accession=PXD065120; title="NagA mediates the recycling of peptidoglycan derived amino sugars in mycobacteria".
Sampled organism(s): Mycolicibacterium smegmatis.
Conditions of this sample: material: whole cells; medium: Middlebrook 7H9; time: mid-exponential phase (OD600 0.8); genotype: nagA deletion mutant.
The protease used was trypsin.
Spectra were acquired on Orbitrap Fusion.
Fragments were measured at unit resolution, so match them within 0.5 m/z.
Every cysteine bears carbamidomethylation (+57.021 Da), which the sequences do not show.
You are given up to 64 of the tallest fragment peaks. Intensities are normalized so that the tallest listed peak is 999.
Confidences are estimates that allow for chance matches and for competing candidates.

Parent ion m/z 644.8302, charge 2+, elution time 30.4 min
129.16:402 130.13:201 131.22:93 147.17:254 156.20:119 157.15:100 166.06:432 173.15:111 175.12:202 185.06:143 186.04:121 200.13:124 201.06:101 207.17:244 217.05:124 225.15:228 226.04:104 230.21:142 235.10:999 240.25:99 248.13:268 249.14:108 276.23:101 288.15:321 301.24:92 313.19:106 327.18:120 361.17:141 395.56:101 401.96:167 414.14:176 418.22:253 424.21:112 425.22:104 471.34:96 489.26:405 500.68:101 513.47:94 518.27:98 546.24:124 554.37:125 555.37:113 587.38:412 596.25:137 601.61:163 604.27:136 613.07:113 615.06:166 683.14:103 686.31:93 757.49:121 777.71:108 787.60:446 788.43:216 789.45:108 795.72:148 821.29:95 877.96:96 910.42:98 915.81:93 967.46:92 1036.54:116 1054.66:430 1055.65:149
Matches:
1. PHSSLYDAGLTK: 99%
PTMs: none; Elemental formula: C57H89N15O19; Calculated monoisotopic mass: 1287.6459 Da; Error: -0.1 ppm; Share of listed intensity explained: 38%; Backbone bonds with an ion: 9 of 11; Source protein: Glyceraldehyde-3-phosphate dehydrogenase (gapA, A0QWW2); Taxon: Mycolicibacterium smegmatis; Measured neutral mass: 1287.646 Da; Order taken from the database: S4-Y6
Assigned peaks: 147.17 is y1; 248.13 is y2; 361.17 is y3; 418.22 is y4; 489.26 is y5; 604.27 is y6; 967.46 is y9; 1054.66 is y10; 596.25 is y11++; 235.10 is b2; 129.16 is y1-H2O; 1036.54 is y10-H2O; 217.05 is b2-H2O; 910.42 is b9-H2O; 207.17 is a2; 1055.65 is y10 isotope